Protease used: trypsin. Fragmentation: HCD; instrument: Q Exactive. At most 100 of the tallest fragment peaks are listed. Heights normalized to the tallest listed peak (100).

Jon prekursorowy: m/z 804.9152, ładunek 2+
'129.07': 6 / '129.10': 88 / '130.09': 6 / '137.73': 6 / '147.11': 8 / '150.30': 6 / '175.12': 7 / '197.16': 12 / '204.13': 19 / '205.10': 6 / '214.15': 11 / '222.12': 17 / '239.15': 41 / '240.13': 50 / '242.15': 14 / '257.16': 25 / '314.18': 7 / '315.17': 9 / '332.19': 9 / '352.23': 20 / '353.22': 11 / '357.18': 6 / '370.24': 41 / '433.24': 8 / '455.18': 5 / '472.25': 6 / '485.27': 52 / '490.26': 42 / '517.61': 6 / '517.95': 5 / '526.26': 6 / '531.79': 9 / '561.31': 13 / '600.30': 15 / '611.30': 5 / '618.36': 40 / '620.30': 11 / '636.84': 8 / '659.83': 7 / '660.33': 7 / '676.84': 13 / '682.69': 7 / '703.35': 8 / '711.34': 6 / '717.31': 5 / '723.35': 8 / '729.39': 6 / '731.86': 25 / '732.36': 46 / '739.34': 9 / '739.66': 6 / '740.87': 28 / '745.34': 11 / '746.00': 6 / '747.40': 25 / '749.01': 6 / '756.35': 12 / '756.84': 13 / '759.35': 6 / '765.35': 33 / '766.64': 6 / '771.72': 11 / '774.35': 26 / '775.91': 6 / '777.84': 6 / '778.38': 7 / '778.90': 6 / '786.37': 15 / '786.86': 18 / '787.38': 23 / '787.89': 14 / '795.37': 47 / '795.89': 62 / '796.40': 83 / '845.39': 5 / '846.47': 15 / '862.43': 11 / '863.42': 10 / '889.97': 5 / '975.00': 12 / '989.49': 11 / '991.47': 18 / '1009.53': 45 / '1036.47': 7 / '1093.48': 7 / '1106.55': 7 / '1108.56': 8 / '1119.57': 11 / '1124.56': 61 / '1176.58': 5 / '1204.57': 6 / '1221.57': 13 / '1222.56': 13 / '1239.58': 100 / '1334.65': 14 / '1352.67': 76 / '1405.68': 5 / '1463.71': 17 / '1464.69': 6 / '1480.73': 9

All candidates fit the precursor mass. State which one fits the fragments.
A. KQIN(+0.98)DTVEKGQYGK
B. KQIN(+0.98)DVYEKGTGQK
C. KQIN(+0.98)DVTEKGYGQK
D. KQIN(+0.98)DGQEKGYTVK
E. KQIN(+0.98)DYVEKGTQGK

E: KQIN(+0.98)DYVEKGTQGK. Matched b and y ion counts: 17 for A, 24 for B, 16 for C, 14 for D and 27 for E.

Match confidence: almost certain, 99%
Labelled peaks: {"147.11": "y1", "204.13": "y2", "332.19": "y3", "433.24": "y4", "490.26": "y5", "618.36": "y6", "747.40": "y7", "846.47": "y8", "1009.53": "y9", "1124.56": "y10", "1239.58": "y11", "620.30": "y11++", "1352.67": "y12", "676.84": "y12++", "1480.73": "y13", "740.87": "y13++", "257.16": "b2", "370.24": "b3", "485.27": "b4", "600.30": "b5", "862.43": "b7", "991.47": "b8", "1119.57": "b9", "1176.58": "b10", "1405.68": "b12", "703.35": "b12++", "731.86": "b13++", "129.10": "y1-H2O", "130.09": "y1-NH3", "314.18": "y3-H2O", "315.17": "y3-NH3", "472.25": "y5-H2O", "729.39": "y7-H2O", "1106.55": "y10-H2O", "1221.57": "y11-H2O", "1222.56": "y11-NH3", "1334.65": "y12-H2O", "1463.71": "y13-NH3", "732.36": "y13-NH3++", "239.15": "b2-H2O", "240.13": "b2-NH3", "352.23": "b3-H2O", "353.22": "b3-NH3", "723.35": "b13-NH3++", "796.40": "precursor-NH3++", "214.15": "int QI-CO", "242.15": "int QI", "357.18": "int QIN(+0.98)"}